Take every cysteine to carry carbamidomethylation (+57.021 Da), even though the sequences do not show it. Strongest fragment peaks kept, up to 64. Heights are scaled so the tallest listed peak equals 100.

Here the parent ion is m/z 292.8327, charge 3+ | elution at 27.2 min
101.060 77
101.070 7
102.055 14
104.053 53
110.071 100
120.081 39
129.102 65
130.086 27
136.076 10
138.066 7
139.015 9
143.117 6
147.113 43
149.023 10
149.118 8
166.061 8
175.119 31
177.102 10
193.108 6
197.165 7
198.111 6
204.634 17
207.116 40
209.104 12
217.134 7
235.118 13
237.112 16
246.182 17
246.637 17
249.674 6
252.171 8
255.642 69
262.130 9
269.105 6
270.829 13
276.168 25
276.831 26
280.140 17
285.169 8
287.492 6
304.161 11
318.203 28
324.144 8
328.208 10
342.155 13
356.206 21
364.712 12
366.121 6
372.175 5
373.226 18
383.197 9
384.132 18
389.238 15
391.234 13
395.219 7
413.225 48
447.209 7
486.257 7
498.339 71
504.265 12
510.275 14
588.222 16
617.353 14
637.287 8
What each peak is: {"immonium E": 102.055, "immonium M": 104.053, "y1-H2O": 129.102, "y1-NH3": 130.086, "y1": 147.113, "y2": 246.182, "y6-NH3++": 364.712, "b3": 373.226, "y4-H2O": 486.257, "y4": 504.265, "y5": 617.353}
Top hit: MKIEEVK
How sure: fairly confident, 90%
Formula: C38H69N9O12S; Mass error: -2.7 ppm; Explained intensity: 22%; Cleavages seen: 4 of 6; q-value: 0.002; Protein: RuvB-like helicase (Ruvbl1, G3HIC5); Location: 1-7

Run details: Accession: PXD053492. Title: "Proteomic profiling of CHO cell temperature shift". Organism(s): Cricetulus griseus. The protease here was trypsin. Acquired on Orbitrap Eclipse with HCD.